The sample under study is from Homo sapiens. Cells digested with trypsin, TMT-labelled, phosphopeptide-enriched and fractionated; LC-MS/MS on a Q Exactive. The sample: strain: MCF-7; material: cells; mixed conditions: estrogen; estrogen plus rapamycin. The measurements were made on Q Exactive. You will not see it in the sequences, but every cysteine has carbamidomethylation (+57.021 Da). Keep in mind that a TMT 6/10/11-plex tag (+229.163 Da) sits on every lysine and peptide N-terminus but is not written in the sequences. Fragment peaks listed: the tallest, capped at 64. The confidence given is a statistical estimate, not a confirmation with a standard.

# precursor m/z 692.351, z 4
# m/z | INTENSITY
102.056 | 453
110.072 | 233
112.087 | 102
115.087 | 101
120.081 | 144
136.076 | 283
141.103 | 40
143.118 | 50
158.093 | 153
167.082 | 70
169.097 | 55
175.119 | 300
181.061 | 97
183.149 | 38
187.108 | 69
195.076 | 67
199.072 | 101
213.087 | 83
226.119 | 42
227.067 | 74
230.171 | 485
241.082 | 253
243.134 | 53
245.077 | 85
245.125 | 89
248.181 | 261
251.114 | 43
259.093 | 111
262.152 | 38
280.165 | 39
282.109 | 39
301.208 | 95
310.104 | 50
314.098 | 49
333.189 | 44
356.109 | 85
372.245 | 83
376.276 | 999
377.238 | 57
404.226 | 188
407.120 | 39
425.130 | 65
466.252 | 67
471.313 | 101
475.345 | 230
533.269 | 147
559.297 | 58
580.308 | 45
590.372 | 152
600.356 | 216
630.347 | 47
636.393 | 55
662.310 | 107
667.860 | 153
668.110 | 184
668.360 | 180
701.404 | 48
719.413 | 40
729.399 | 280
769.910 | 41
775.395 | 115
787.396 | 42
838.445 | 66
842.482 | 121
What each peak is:
intact tag: 230.171
immonium E: 102.056
y1: 175.119
b5: 729.399
b4: 600.356
y4: 404.226
parent-H3PO4++++ isotope: 668.110
parent-H3PO4++++ 2nd isotope: 668.360
y1-NH3: 158.093
parent-H3PO4++++: 667.860
y5: 533.269
b6: 842.482
y7: 775.395
y6: 662.310
immonium R-NH3: 112.087
b3: 471.313
b1: 301.208
y2-NH3: 245.125
b2: 372.245
y8++: 466.252
a5: 701.404
y10++: 580.308
y3: 333.189
y2: 262.152
Top candidate: AAVEELLERAES(+79.97)VERLEEAASR 0.99
Modifications: phosphorylation on S12; Monoisotopic mass: 2765.3800 Da; Bond coverage: 15 of 21; From protein: Tubulin-specific chaperone C (TBCC, Q15814); Organism: Homo sapiens; Precursor neutral mass: 2765.375 Da; Order taken from the database: L7-S12, V13-E14